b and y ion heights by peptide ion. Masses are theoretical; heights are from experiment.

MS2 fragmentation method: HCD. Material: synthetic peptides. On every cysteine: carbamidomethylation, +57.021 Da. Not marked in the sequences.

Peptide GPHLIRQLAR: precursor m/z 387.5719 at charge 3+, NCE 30
155.081	999	b2
175.119	300	y1
246.156	50	y2
292.140	160	b3
322.204	50	y5++
337.708	20	b6++
359.240	40	y3
378.746	250	y6++
401.738	20	b7++
405.224	50	b4
435.288	789	y7++
487.299	430	y4
503.817	999	y8++
518.309	30	b5
552.343	30	y9++
643.400	310	y5
674.410	120	b6
756.484	689	y6
802.468	70	b7
869.568	150	y7

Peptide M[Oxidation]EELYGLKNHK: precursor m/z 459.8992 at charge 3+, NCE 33
147.113	939	y1
263.658	100	y4++
277.085	330	b2
284.172	420	y2
320.200	140	y5++
348.711	539	y6++
398.215	749	y3
406.128	340	b3
430.243	999	y7++
486.785	749	y8++
519.212	100	b4
526.310	749	y4
547.763	220	b9++
551.306	539	y9++
615.828	250	y10++
639.394	180	y5
696.415	999	y6
859.478	509	y7
972.562	90	y8
1094.519	80	b9

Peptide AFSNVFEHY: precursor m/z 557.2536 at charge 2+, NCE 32
182.081	50	y1
219.113	430	b2
306.145	80	b3
319.140	999	y2
420.188	20	b4
448.183	260	y3
519.256	40	b5
595.251	470	y4
694.320	180	y5
808.362	150	y6
895.394	609	y7
1042.463	20	y8

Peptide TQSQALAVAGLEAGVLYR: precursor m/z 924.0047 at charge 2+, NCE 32
175.119	80	y1
230.114	230	b2
317.146	50	b3
338.182	50	y2
445.204	40	b4
451.266	70	y3
516.241	120	b5
550.335	10	y4
607.356	70	y5
629.325	40	b6
678.393	180	y6
700.362	60	b7
799.431	30	b8
807.436	150	y7
920.520	90	y8
927.489	10	b10
977.541	639	y9
1048.579	999	y10
1147.647	649	y11
1218.684	799	y12
1331.768	420	y13
1402.805	250	y14
1530.864	60	y15
1617.896	200	y16

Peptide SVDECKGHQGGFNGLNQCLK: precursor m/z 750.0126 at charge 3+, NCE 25
187.108	500	b2
521.225	500	b9++
708.802	250	b13++
832.435	250	y7
913.383	250	b8
1031.465	999	y18++
1207.589	250	y11

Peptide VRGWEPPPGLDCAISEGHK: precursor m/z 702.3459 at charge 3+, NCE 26
147.113	154	y1
314.664	38	b5++
363.190	500	b6++
411.716	230	b7++
451.213	77	y8++
470.236	38	y4
488.754	115	b9++
499.278	38	b4
508.727	38	y9++
545.296	77	b10++
557.268	192	y5
565.269	38	y10++
602.809	38	b11++
628.320	999	b5
642.306	38	y12++
670.352	192	y6
682.824	77	b12++
690.832	192	y13++
718.343	192	b13++
725.373	269	b6
739.359	538	y14++
741.389	154	y7
818.401	38	b15++
822.426	77	b7
901.420	154	y8
919.478	38	b8
976.500	192	b9
979.963	77	b18++
1016.447	384	y9
1089.584	77	b10
1186.552	115	y11
1204.611	77	b11
1283.605	461	y12
1380.658	77	y13

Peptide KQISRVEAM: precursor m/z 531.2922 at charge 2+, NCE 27
150.058	100	y1
421.248	200	b7++
456.767	300	b8++
692.340	300	y6
805.424	899	y7
933.482	999	y8

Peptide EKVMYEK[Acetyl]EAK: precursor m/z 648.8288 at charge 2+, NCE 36
147.113	150	y1
218.150	240	y2
258.145	240	b2
347.193	140	y3
357.213	480	b3
488.254	20	b4
517.298	470	y4
540.258	20	b8++
584.308	60	y9++
646.341	380	y5
809.404	669	y6
940.444	999	y7
950.465	10	b7
1039.513	629	y8

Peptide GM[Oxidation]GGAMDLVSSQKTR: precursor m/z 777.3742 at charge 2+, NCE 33
175.119	110	y1
205.064	120	b2
262.086	50	b3
276.167	100	y2
319.107	70	b4
390.144	120	b5
404.262	100	y3
459.772	50	y8++
517.285	50	y9++
532.320	70	y4
582.806	90	y10++
618.324	50	y11++
619.352	220	y5
636.212	40	b7
646.835	80	y12++
675.346	260	y13++
706.384	999	y6
748.863	40	y14++
749.296	30	b8
805.453	639	y7
848.364	20	b9
918.537	569	y8
1033.564	689	y9
1164.604	509	y10
1235.641	120	y11
1292.663	100	y12
1349.684	380	y13